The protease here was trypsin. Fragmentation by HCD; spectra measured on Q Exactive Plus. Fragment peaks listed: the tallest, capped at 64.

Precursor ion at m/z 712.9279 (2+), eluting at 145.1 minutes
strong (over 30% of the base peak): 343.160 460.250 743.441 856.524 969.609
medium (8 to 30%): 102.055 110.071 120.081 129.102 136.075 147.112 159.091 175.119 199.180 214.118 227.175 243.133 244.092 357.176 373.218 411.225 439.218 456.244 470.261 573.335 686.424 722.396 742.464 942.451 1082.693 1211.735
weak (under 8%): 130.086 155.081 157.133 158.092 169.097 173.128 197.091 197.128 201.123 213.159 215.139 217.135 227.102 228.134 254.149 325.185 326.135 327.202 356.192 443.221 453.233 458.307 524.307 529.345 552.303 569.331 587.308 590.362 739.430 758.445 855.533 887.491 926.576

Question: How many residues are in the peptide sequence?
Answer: Peptide length = 13 residues.

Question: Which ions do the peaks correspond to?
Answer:
102.055 Imm-E
158.092 y1-NH3
173.128 internal LS-CO
175.119 y1
197.091 b2-NH3
199.180 internal LL-CO
201.123 internal LS
214.118 b2
215.139 internal EL-CO
227.175 internal LL
243.133 internal EL
244.092 internal NE
326.135 b3-NH3
343.160 b3
356.192 y3-NH3
357.176 internal NEL
373.218 y3
439.218 b4-NH3
443.221 y4-NH3
456.244 b4
460.250 y4
470.261 internal NELL
552.303 b5-NH3
569.331 b5
573.335 y5
686.424 y6
739.430 b7
743.441 y7
856.524 y8
969.609 y9
1082.693 y10
1211.735 y11

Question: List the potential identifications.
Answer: VNELLLGILSPTR (confidence 0.99)

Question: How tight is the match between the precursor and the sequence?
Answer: Since the calculated m/z is 712.9272, the error works out to +1.0 ppm.

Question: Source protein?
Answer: Protein zer-1 homolog (Zer1, Q80ZJ6), residues 491 to 503.

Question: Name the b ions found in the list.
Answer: b2, b3, b4, b5 and b7.